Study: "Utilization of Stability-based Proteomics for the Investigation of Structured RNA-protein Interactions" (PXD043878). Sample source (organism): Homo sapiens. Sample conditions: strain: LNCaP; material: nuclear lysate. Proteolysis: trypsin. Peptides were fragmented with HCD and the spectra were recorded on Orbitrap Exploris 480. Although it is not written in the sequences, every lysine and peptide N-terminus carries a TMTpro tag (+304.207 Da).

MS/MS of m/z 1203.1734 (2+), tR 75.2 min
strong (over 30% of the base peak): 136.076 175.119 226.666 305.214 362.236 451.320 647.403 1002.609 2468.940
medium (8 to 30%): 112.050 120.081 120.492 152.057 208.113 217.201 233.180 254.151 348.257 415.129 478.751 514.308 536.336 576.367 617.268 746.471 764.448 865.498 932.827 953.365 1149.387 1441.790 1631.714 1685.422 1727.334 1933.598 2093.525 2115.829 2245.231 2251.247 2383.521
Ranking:
1. GLTAVSNNAGVDNFGLGLLLR	90%
PTMs: only the fixed ones
Calculated monoisotopic mass: 2404.3399 Da
Error: -3.2 ppm
Intensity explained: 36%
Bonds covered: 6 of 20
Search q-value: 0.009
Source protein: Succinyl-CoA:3-ketoacid coenzyme A transferase 1, mitochondrial (OXCT1, P55809)
Species: Homo sapiens
Labelled peaks:
  175.119 y1
  1002.609 y9
  362.236 b1
  576.367 b3
  647.403 b4
  746.471 b5
  1441.790 y14-NH3
  120.081 imm. F
  305.214 whole tag